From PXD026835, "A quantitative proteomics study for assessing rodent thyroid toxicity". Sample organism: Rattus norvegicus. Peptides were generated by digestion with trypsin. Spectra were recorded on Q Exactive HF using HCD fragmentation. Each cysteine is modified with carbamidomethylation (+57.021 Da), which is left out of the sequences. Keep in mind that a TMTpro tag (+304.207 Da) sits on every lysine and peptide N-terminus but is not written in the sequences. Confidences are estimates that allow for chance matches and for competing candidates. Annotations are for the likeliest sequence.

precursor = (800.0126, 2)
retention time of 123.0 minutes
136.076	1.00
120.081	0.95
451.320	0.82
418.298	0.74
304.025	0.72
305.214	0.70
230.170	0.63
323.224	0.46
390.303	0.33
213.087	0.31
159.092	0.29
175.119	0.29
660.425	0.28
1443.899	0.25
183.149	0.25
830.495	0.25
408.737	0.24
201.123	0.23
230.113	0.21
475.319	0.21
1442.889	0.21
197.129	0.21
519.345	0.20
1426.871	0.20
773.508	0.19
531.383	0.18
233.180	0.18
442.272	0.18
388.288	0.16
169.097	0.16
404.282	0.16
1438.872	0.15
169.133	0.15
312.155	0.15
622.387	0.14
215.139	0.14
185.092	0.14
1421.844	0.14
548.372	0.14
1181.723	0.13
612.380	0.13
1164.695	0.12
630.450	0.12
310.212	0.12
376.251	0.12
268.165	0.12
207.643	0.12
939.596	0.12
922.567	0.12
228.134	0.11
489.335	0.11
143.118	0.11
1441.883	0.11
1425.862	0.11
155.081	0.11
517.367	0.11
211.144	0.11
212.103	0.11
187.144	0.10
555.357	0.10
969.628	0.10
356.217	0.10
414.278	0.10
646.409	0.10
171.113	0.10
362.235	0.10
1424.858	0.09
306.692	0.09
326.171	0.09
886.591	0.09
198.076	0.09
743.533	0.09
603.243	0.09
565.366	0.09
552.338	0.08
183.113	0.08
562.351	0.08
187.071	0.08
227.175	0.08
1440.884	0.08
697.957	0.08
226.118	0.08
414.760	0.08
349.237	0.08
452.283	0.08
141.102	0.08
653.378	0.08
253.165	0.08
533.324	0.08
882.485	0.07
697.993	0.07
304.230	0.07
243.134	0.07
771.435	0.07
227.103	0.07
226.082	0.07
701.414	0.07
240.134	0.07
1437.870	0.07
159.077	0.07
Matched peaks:
418.298  b1
305.214  intact tag
390.303  a1
213.087  y2-NH3
660.425  b3
230.113  y2
773.508  b4
531.383  b2
1181.723  y10
612.380  y5
1164.695  y10-NH3
939.596  y8
922.567  y8-NH3
212.103  y2-H2O
969.628  b6-H2O
306.692  y5(2+)
886.591  b5
Best match: ILELLTLIRPN
ID confidence: confident
Modified residues: only the fixed ones; Formula: C68[13C]7H132N16[15N]2O19; Theoretical neutral mass: 1598.0092 Da; Species: Rattus norvegicus; Neutral mass: 1598.011 Da